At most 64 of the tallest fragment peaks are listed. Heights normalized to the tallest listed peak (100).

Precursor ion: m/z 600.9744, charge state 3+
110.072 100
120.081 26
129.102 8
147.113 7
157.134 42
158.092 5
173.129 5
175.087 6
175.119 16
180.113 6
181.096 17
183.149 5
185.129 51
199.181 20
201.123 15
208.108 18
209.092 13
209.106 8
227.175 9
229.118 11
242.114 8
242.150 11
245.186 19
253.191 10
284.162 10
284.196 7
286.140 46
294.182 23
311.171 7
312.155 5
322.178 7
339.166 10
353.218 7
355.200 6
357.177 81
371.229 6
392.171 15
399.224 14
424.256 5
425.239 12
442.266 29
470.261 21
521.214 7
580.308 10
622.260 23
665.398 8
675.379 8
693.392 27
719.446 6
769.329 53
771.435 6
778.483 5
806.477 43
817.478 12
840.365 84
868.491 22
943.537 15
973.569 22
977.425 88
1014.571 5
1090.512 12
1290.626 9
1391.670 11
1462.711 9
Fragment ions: 175.119 (y1), 392.171 (y3), 521.214 (y4), 622.260 (y5), 769.329 (y6), 840.365 (y7), 977.425 (y8), 1090.512 (y9), 1290.626 (y11), 1391.670 (y12), 1462.711 (y13), 158.092 (y1-NH3), 208.108 (b2-H2O), 209.092 (b2-NH3), 322.178 (b3-NH3), 580.308 (b6-H2O), 693.392 (b7-H2O), 806.477 (b8-H2O), 943.537 (b9-H2O), 1014.571 (b10-H2O), 157.134 (int. LA-CO), 173.129 (int. SL-CO), 185.129 (int. LA), 199.181 (int. LL-CO), 201.123 (int. SL), 227.175 (int. LL), 470.261 (int. PLATS), 110.072 (imm(H)), 120.081 (imm(F))
Sequences that fit:
1. QPLATSLLHAFTEC[+57.0215]GR, probability 0.99
Chemical formula: C78H125N23O24S; Theoretical neutral mass: 1799.8989 Da; Precursor mass error: +1.4 ppm; Explained intensity: 62%; Neutral mass: 1799.901 Da; Residues whose order the peaks leave open: Q1-L3, S6-L7, C14-G15

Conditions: The study's record names Spodoptera frugiperda and Trichoplusia ni. Digest: trypsin. Charge deconvolution was applied to those fragments whose charge was readable.